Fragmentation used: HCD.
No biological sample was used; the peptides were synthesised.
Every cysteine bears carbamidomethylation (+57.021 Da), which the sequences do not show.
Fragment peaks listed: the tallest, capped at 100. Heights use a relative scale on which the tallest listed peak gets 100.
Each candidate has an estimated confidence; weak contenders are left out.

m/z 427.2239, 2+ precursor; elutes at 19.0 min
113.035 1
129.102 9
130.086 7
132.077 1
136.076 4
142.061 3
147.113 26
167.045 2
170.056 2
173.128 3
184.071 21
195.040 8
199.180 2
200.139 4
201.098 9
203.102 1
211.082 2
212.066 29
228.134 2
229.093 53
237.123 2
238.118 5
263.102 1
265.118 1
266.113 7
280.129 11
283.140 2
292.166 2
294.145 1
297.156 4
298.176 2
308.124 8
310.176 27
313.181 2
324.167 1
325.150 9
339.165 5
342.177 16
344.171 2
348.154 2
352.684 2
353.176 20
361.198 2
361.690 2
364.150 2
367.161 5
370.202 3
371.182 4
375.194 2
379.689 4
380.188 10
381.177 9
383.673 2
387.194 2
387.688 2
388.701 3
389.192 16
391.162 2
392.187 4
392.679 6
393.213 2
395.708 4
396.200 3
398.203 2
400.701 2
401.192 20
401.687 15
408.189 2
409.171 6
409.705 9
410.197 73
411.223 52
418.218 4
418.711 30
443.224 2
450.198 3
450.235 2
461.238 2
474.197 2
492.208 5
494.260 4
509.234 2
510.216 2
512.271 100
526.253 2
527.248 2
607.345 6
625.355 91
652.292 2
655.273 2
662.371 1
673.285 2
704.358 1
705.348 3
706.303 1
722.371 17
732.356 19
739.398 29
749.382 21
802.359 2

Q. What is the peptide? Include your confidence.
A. NNLTTYK (prob. 99%)

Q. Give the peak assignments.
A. y4 512.271; y5 625.355; b2 229.093; y3 411.223; prec-NH3^2 418.711; y6 739.398; b2-NH3 212.066; y2 310.176; y1 147.113; y6-NH3 722.371; b3 342.177; a2 201.098; b3-NH3 325.150; y1-H2O 129.102; y1-NH3 130.086; y5-H2O 607.345; y4-H2O 494.260; Imm-Y 136.076; prec-H2O^2 418.218; int(NL-CO) 200.139; y6^2 370.202; y2-H2O 292.166; b2-H2O 211.082; y3-H2O 393.213; y5^2 313.181; b4 443.224; int(NL) 228.134; int(TY-CO) 237.123; b5-NH3 527.248; y6-H2O^2 361.198; y6-NH3^2 361.690; int(TT) 203.102; b3-H2O 324.167; int(TY) 265.118